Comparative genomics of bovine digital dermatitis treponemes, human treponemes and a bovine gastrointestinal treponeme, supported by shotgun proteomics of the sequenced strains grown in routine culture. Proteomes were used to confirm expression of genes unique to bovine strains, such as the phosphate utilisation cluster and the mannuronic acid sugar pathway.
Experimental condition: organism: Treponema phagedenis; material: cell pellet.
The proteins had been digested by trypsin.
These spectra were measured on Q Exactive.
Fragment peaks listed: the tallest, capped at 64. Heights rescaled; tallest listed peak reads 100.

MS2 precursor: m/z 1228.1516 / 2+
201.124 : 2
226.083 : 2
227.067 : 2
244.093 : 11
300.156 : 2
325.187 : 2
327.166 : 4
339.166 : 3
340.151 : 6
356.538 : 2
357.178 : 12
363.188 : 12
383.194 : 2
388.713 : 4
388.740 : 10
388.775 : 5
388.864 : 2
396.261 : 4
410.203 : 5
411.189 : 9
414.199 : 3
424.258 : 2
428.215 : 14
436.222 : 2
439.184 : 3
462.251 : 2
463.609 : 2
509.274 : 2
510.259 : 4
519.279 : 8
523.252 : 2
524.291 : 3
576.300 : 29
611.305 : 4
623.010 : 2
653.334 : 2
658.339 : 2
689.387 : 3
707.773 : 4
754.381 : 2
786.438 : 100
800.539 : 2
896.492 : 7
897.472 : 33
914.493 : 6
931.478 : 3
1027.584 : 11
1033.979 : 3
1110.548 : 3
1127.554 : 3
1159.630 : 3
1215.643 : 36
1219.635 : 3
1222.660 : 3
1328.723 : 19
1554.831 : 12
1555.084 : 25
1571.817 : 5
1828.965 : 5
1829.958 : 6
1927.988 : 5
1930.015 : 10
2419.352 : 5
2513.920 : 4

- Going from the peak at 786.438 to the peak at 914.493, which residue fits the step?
  Spacing 128.055 -> glutamine (Q), residue mass 128.059.

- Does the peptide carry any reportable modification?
  Negative.

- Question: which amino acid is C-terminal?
  Lysine, K.

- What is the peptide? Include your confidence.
  QDIAVTGSLNQLGMIQPIGGVSEK
Chance of being right: 99%

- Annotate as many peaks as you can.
  * 363.188 = y3
* 519.279 = y5
* 576.300 = y6
* 689.387 = y7
* 786.438 = y8
* 914.493 = y9
* 1027.584 = y10
* 1215.643 = y12
* 1328.723 = y13
* 244.093 = b2
* 357.178 = b3
* 428.215 = b4
* 896.492 = y9-H2O
* 897.472 = y9-NH3
* 226.083 = b2-H2O
* 227.067 = b2-NH3
* 339.166 = b3-H2O
* 340.151 = b3-NH3
* 410.203 = b4-H2O
* 411.189 = b4-NH3
* 509.274 = b5-H2O
* 510.259 = b5-NH3
* 611.305 = b6-NH3
* 754.381 = b8-H2O
* 1110.548 = b11-NH3
* 1219.635 = prec-NH3++
* 201.124 = int. VT
* 300.156 = int. DIA
* 325.187 = int. PIGG
* 424.258 = int. PIGGV